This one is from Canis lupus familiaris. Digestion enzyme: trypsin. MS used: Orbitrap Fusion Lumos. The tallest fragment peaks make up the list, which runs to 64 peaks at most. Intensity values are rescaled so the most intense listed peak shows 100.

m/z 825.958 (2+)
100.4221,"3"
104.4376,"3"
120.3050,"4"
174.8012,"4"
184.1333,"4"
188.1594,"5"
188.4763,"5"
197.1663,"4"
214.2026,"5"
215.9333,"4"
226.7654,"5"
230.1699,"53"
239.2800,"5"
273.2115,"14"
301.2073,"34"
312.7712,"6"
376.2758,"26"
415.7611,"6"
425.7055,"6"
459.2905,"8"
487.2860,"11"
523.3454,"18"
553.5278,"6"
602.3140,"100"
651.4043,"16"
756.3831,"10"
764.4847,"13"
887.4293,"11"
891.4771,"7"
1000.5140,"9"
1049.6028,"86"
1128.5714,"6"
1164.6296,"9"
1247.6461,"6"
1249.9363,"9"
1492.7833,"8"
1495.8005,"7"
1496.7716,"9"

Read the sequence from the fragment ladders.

The neutral mass is 1649.901 Da for the 2+ precursor at m/z 825.958.

Reading from the C-terminal end, the y series starts at water plus a proton (19.018):
y1 376.2758: +357.2580 = K(+229.16)
y2 523.3454: +147.0696 = F
y3 651.4043: +128.0589 = Q
y4 764.4847: +113.0804 = L/I
y 1049.6028: +285.1181 = unidentified residues
y 1164.6296: +115.0268 = D
From the last y ion up to MH+: 486.28 = a gap that could be A + W, or E + Q, after taking off the terminal +229.16

Reading the b ions from the N-terminus, with a proton (1.007) as the start:
b1 301.2073: +300.2000 = A with the terminal +229.16
b2 487.2860: +186.0787 = W
b3 602.3140: +115.0280 = D
b5 756.3831: +154.0691 = a gap that could be G + P
b6 887.4293: +131.0462 = M
b7 1000.5140: +113.0847 = L/I
b8 1128.5714: +128.0574 = Q
Subtracting water and the last b ion from MH+: 504.33 = a gap that could be F + K(+229.16)

Together the steps give [TMT6plex]-AWD<gap 154.0691>MLQFK[TMT6plex], with each open stretch written as its mass. L stands for leucine or isoleucine, which have the same mass.

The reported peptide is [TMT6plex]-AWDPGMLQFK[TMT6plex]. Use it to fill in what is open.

154.0691: PG, 154.074 by calculation
The whole peptide comes to 1649.901 Da, against 1649.901 measured.

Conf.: 99%
Fragment assignments:
376.2758: y1+ +K[TMT6plex]
523.3454: y2+ +F
651.4043: y3+ +Q
764.4847: y4+ +L
1049.6028: y7+ +PGM
1164.6296: y8+ +D
301.2073: b1+ +[TMT6plex]-A
487.2860: b2+ +W
602.3140: b3+ +D
756.3831: b5+ +PG
887.4293: b6+ +M
1000.5140: b7+ +L
1128.5714: b8+ +Q
273.2115: a1+
459.2905: a2+
230.1699: tag ion